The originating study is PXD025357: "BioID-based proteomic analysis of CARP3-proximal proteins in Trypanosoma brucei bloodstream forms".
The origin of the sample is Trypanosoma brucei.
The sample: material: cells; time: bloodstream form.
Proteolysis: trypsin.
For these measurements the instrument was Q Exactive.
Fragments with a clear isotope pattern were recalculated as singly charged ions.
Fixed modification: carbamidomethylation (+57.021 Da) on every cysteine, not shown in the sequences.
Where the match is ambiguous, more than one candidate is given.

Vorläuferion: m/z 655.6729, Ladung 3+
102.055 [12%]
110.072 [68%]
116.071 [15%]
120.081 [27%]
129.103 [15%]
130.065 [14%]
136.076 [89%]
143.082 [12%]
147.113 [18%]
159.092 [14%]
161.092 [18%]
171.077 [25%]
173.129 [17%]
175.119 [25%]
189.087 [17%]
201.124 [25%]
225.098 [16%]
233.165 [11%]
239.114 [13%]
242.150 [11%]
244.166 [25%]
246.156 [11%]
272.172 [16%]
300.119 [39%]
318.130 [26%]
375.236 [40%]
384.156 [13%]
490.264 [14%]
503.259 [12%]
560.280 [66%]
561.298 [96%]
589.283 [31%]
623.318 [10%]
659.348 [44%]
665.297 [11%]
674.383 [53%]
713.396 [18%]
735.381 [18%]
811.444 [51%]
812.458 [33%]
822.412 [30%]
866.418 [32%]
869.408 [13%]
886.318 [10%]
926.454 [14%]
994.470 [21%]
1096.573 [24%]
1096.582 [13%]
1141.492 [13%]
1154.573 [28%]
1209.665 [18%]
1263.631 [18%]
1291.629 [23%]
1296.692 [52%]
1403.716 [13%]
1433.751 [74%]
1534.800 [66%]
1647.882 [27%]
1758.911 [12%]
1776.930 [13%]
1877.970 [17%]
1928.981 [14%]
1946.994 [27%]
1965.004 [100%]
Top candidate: STELTHSLGLDHLADSLR (99%)
Modified residues: none
Intensity explained: 59%
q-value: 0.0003
Taxon: Trypanosoma brucei
Precursor neutral mass: 1963.997 Da
Order taken from the database: L10-D11, S16-L17
Interpreted peaks: 175.12 -> y1 | 375.24 -> y3 | 490.26 -> y4 | 561.30 -> y5 | 674.38 -> y6 | 811.44 -> y7 | 1096.57 -> y10 | 1209.67 -> y11 | 1296.69 -> y12 | 1433.75 -> y13 | 1534.80 -> y14 | 1647.88 -> y15 | 1776.93 -> y16 | 1877.97 -> y17 | 189.09 -> b2 | 318.13 -> b3 | 926.45 -> b9 | 1154.57 -> b11 | 1291.63 -> b12 | 1758.91 -> y16-H2O | 171.08 -> b2-H2O | 300.12 -> b3-H2O | 161.09 -> a2 | 1263.63 -> a12 | 1965.00 -> p | 173.13 -> int. SL-CO | 201.12 -> int. SL | 225.10 -> int. HS | 239.11 -> int. TH | 102.06 -> E immonium | 110.07 -> H immonium